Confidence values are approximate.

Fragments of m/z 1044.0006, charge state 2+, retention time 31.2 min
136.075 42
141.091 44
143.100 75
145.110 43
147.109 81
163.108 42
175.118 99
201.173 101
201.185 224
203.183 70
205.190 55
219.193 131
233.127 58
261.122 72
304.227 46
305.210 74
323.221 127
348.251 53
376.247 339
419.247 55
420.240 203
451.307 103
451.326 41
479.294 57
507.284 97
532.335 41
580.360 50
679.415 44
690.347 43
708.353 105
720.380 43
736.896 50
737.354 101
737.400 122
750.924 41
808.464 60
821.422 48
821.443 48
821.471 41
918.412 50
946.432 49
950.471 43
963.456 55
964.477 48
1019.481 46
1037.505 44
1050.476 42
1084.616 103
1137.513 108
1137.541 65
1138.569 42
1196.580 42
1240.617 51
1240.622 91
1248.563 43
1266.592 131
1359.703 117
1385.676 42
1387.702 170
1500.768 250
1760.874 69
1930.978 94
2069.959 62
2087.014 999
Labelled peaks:
175.118: y1
305.210: intact tag
348.251: a1
376.247: b1
419.247: y3
479.294: a2
507.284: b2
690.347: y12(2+)
708.353: b4
821.443: b5
946.432: y8-17
950.471: b6
963.456: y8
1037.505: b7
1050.476: y9
1137.541: y10
1248.563: y11-18
1266.592: y11
2087.014: parent
Match: [+304.2054]-AMSNIESSPEGFNMLR
Est. probability: 0.99
Mass error: -12.6 ppm | Organism: Arachis hypogaea | Measured neutral mass: 2085.987 Da

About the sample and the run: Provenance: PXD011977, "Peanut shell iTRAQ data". The sample under study is from Arachis hypogaea. Experimental condition: run type: fraction series; material: shell; extract: high-pH reversed-phase peptide fraction; itraq channels: mixed treatment conditions. The proteins were cleaved with trypsin. The instrument in this experiment was TripleTOF 5600.